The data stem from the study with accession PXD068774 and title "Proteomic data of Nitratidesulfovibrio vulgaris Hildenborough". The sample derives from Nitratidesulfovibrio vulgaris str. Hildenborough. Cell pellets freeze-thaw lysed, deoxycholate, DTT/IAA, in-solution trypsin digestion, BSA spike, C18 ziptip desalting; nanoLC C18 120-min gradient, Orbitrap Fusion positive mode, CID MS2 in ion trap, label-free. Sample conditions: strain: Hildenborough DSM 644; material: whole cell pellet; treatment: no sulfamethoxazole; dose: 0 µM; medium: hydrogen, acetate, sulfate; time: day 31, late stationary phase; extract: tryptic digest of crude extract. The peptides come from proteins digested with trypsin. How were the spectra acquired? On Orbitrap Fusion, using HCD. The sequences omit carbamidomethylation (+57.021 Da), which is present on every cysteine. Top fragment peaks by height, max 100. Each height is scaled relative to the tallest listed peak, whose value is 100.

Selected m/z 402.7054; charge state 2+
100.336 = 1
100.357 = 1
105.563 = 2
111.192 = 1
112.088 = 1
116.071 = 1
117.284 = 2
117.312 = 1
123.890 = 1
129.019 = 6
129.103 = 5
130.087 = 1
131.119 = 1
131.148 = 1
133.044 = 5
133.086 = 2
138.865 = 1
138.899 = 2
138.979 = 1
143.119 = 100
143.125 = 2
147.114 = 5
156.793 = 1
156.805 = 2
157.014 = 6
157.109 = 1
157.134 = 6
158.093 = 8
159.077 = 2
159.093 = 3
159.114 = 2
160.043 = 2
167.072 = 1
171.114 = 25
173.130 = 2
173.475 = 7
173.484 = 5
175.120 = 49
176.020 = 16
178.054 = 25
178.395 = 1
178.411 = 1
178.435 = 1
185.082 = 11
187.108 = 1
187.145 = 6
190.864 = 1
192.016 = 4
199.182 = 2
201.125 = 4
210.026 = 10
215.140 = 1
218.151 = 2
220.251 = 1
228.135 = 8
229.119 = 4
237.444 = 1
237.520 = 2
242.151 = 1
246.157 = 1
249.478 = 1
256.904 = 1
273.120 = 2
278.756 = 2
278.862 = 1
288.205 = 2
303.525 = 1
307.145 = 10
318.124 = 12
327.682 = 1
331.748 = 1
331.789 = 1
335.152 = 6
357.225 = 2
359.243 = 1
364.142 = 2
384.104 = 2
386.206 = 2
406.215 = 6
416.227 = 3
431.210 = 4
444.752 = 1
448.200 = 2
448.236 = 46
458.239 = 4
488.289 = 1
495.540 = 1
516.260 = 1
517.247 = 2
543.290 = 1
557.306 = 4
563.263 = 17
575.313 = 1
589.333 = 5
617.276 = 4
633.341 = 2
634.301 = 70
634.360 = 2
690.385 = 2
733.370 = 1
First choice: AVADLCR
Match probability: 0.99
Lower-ranked matches: none
Modified residues: only the fixed ones | Molecular formula: C32H57N11O11S | Calculated monoisotopic mass: 803.3960 Da | Precursor error: +0.3 ppm | Bond coverage: 6 of 6 | Precursor neutral mass: 803.396 Da | Stretches of unproven order: none
Fragment matches: 112.088 is immonium R-NH3; 133.044 is immonium C(cam); 143.119 is a2+; 157.109 is y1-H2O+; 158.093 is y1-NH3+; 171.114 is b2+; 175.120 is y1+; 201.125 is internal DL-CO; 229.119 is internal DL; 242.151 is b3+; 318.124 is y2-NH3+; 335.152 is y2+; 431.210 is y3-NH3+; 448.236 is y3+; 563.263 is y4+; 617.276 is y5-NH3+; 634.301 is y5+; 733.370 is y6+